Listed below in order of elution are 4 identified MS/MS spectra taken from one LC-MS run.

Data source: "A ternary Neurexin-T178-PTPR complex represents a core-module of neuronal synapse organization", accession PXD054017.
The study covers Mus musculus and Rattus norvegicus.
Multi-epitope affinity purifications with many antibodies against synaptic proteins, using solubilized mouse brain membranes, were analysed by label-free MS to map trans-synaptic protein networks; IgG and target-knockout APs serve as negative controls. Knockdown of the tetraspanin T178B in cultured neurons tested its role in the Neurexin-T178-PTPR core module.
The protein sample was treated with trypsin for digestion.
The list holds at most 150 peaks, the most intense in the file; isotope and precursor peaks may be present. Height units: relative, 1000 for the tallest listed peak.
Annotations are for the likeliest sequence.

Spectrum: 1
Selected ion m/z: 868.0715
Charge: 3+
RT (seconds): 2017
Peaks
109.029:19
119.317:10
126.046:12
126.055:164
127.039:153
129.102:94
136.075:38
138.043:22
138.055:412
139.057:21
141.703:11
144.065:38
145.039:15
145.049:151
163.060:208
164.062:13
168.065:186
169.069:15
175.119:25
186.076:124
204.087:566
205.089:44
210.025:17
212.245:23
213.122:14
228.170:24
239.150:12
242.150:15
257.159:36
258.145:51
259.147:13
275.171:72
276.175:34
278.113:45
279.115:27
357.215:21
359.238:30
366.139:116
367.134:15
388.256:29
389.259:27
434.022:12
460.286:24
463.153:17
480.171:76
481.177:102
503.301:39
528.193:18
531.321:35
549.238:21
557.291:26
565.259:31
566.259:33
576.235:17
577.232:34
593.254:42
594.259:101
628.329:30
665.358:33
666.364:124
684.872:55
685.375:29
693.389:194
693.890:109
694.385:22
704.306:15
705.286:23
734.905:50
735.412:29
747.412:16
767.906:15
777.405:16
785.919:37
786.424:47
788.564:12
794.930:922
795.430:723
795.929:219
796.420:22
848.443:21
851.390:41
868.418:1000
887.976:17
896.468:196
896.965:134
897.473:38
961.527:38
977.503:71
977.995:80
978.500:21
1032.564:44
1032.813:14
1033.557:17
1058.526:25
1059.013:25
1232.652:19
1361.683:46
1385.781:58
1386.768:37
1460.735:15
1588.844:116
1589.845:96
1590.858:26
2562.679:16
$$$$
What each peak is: y1 175.119, y3 359.238, y4 460.286, y5 531.321, b2 228.170, b3 357.215, b5 557.291, b6 628.329, y5-H2O 2+ 257.159, oxonium HexNAc fragment 138.055, oxonium HexNAc fragment 144.065, oxonium HexNAc-2H2O 168.065, oxonium HexNAc-H2O 186.076, oxonium HexNAc 204.087, oxonium HexHexNAc 366.139, oxonium Hex2HexNAc 528.193, Y0 2+ 693.389, Y1 2+ 794.930, Y2 2+ 896.468, Y3 2+ 977.503, Y4 2+ 1058.526, Y0 1385.781, Y1 1588.844, oxonium HexNAc fragment M+1 139.057, oxonium HexNAc-2H2O M+1 169.069, oxonium HexNAc M+1 205.089, Y0 2+ M+1 693.890, Y1 2+ M+1 795.430, Y1 2+ M+2 795.929, Y2 2+ M+1 896.965, Y2 2+ M+2 897.473, Y1 M+1 1589.845, Y1 M+2 1590.858
Assignment: KVEAEALN[Glycan:HexNAc2Hex5]ATAIR (prob. 90%)
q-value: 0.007; Neutral mass: 2601.193 Da

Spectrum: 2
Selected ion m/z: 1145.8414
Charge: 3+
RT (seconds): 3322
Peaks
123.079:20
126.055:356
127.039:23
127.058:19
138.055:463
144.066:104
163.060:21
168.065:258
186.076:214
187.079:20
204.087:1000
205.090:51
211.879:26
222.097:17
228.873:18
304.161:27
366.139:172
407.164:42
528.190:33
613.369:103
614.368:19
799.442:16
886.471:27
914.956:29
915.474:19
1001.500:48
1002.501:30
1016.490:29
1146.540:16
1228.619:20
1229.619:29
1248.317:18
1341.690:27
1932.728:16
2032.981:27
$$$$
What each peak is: y2 304.161, y5 613.369, y6 799.442, y7 886.471, y8 1001.500, y10 1228.619, y11 1341.690, oxonium HexNAc fragment 138.055, oxonium HexNAc fragment 144.066, oxonium HexNAc-2H2O 168.065, oxonium HexNAc-H2O 186.076, oxonium HexNAc 204.087, oxonium HexHexNAc 366.139, oxonium Hex2HexNAc 528.190, Y0 2+ 914.956, Y1 2+ 1016.490, oxonium HexNAc-H2O M+1 187.079, oxonium HexNAc M+1 205.090, y5 M+1 614.368, y8 M+1 1002.501, y10 M+1 1229.619
Assignment: SGGNATLQVDSWPVIER carrying about 1607 Da of N-glycan of unsettled composition (prob. 90%)
Neutral mass: 3434.502 Da

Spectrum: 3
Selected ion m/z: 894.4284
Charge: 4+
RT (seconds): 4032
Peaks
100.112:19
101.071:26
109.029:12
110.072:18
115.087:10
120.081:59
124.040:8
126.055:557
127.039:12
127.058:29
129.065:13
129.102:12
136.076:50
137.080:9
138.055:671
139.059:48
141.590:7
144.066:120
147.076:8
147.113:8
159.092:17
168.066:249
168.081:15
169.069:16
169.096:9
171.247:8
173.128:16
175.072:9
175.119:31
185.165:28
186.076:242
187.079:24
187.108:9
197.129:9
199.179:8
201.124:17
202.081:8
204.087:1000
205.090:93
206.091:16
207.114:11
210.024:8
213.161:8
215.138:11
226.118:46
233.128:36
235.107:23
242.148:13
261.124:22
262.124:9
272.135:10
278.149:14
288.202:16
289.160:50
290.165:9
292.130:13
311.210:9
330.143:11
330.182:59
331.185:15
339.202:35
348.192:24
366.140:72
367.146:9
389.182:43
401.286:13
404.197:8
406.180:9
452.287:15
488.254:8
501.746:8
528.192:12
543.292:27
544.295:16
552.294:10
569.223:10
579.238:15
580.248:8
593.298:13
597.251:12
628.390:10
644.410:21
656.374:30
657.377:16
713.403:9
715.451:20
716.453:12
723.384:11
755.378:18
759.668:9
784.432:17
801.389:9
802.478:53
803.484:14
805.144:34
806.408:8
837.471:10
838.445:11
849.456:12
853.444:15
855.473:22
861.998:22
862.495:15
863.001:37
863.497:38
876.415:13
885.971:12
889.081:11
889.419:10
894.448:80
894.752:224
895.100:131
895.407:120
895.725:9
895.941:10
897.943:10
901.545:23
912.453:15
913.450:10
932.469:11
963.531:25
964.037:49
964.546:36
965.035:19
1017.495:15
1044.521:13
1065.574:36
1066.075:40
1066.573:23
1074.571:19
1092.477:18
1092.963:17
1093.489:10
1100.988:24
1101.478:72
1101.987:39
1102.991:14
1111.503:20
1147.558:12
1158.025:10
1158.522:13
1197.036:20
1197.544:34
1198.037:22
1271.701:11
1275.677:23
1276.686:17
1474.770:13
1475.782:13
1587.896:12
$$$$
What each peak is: y1 175.119, y2 288.202, y3 401.286, y6 644.410, y7 715.451, y8 802.478, y9 901.545, y14 1271.701, y18 2+ 861.998, b5 543.292, b6 656.374, b8 784.432, b9 855.473, b9-NH3 838.445, oxonium HexNAc fragment 138.055, oxonium HexNAc fragment 144.066, oxonium HexNAc-2H2O 168.066, oxonium HexNAc-H2O 186.076, oxonium HexNAc 204.087, oxonium HexHexNAc 366.140, oxonium Hex2HexNAc 528.192, Y0 2+ 964.037, Y1 2+ 1065.574, internal-GA 129.065, internal-VS-H2O 169.096, internal-VL-CO 185.165, internal-VS 187.108, internal-VL 213.161, internal-PQ 226.118, internal-QI 242.148, internal-PQI 339.202, internal-PQIL 452.287, immonium Q 101.071, immonium F 120.081, oxonium HexNAc fragment M+1 139.059, oxonium HexNAc-2H2O M+1 169.069, oxonium HexNAc-H2O M+1 187.079, oxonium HexNAc M+1 205.090, oxonium HexNAc M+2 206.091, oxonium HexHexNAc M+1 367.146, b5 M+1 544.295, b6 M+1 657.377, y7 M+1 716.453, y8 M+1 803.484, y18 2+ M+1 862.495, Y0 2+ M+1 964.546, Y1 2+ M+1 1066.075, Y1 2+ M+2 1066.573
Assignment: GFPQILGAAGNVSAGSVLLR plus an N-glycan near 1648 Da; its composition is open (prob. 90%)
Neutral mass: 3573.684 Da

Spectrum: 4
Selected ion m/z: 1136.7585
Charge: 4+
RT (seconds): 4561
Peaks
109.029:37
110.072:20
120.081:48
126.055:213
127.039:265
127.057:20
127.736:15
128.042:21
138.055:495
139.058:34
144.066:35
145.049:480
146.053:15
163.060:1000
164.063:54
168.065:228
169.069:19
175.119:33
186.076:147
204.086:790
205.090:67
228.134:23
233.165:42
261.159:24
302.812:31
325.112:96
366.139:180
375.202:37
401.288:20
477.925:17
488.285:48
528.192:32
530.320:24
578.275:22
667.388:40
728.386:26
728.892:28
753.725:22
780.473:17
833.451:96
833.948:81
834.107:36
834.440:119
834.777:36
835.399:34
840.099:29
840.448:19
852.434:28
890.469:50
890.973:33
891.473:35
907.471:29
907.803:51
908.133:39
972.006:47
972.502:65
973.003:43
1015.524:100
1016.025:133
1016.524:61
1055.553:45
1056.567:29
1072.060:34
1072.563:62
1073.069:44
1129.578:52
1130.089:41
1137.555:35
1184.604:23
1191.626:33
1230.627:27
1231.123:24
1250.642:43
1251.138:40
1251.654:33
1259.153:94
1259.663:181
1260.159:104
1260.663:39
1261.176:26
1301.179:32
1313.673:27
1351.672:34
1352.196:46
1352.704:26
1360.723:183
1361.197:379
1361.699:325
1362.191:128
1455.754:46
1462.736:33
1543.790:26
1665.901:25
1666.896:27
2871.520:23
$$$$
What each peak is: y1 175.119, y3 401.288, y4 530.320, y5 667.388, y6 780.473, y9 1055.553, y10 1184.604, y13 1455.754, y13 2+ 728.386, y15 1665.901, y15 2+ 833.451, y16 2+ 890.469, y17 2+ 972.006, y18 2+ 1015.524, y19 2+ 1072.060, b2 261.159, b3 375.202, b4 488.285, b7 852.434, b13 1462.736, b7-NH3 835.399, a2 233.165, oxonium HexNAc fragment 138.055, oxonium HexNAc fragment 144.066, oxonium HexNAc-2H2O 168.065, oxonium HexNAc-H2O 186.076, oxonium HexNAc 204.086, oxonium HexHexNAc 366.139, oxonium Hex2HexNAc 528.192, Y1 3+ 907.471, Y0 2+ 1259.153, Y1 2+ 1360.723, internal-LN 228.134, immonium H 110.072, immonium F 120.081, oxonium HexNAc fragment M+1 139.058, oxonium HexNAc-2H2O M+1 169.069, oxonium HexNAc M+1 205.090, y13 2+ M+1 728.892, y15 2+ M+1 833.948, y16 2+ M+1 890.973, y16 2+ M+2 891.473, Y1 3+ M+1 907.803, Y1 3+ M+2 908.133, y17 2+ M+1 972.502, y17 2+ M+2 973.003, y18 2+ M+1 1016.025, y18 2+ M+2 1016.524, y19 2+ M+1 1072.563, y19 2+ M+2 1073.069, Y0 2+ M+1 1259.663, Y0 2+ M+2 1260.159, Y0 2+ M+3 1260.663, y15 M+1 1666.896
Assignment: FLN[Glycan:HexNAc2Hex10]LSYNPIGTIEGSMLHELLR (prob. 90%)
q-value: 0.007; Neutral mass: 4543.005 Da